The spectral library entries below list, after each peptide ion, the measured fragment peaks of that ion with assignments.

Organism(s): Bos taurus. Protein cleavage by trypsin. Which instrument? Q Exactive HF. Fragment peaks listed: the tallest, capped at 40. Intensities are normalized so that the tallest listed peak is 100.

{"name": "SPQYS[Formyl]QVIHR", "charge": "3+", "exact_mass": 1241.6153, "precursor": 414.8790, "m_z": [86.0967,101.0712,110.0713,115.0865,129.1024,136.0755,147.1126,156.5926,157.0969,157.1332,167.0816,175.1187,185.0921,187.1439,213.1347,215.1388,226.0824,226.1182,247.1062,286.1765,293.6338,312.1778,345.2239,380.1903,382.2137,385.8669,389.1803,425.2610,442.2758,465.7420,512.7462,520.7682,521.2606,524.3301,543.3260,596.3543,614.3608,632.2686,652.3884,767.4092], "ab": [57,32,10,5,10,21,6,7,36,6,9,43,14,100,9,31,5,13,9,6,7,57,5,14,10,16,5,68,23,10,6,20,23,19,14,10,83,6,5,11], "ann": ["imm L/I","imm Q","imm H","","","imm Y","","y(2)++","a(2)","","b(2)-H2O","y(1)","b(2)","","y(3)++","","","PQ internal","","","","y(2)","","","","y(9)+++","PQY internal","y(3)","","y(7)++","","y(8)-H2O++","y(8)-NH3++","y(4)","","","","PQYS[Formyl]Q internal","y(5)","y(6)"]}
Assignment confidence: highly likely, 90%

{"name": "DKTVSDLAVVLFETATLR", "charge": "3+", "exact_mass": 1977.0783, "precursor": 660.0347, "m_z": [136.0760,143.1181,147.1117,157.0972,175.1190,197.1280,201.1230,215.8382,233.1644,240.1341,303.5444,303.5787,389.2489,415.7160,460.2865,561.3339,690.3817,691.3743,726.3887,759.3827,830.4230,837.4488,911.4929,929.4901,950.5256,1028.5598,1049.5934], "ab": [12,9,14,17,26,10,17,8,12,9,12,14,18,16,22,53,67,15,9,18,37,100,10,47,51,22,23], "ann": ["","","","","y(1)","","TV internal","","","","","","y(3)","b(8)++","y(4)","y(5)","y(6)","","","b(7)","b(8)","y(7)","b(9)-H2O","b(9)","y(8)","b(10)","y(9)"]}
Assignment confidence: almost certain, 99%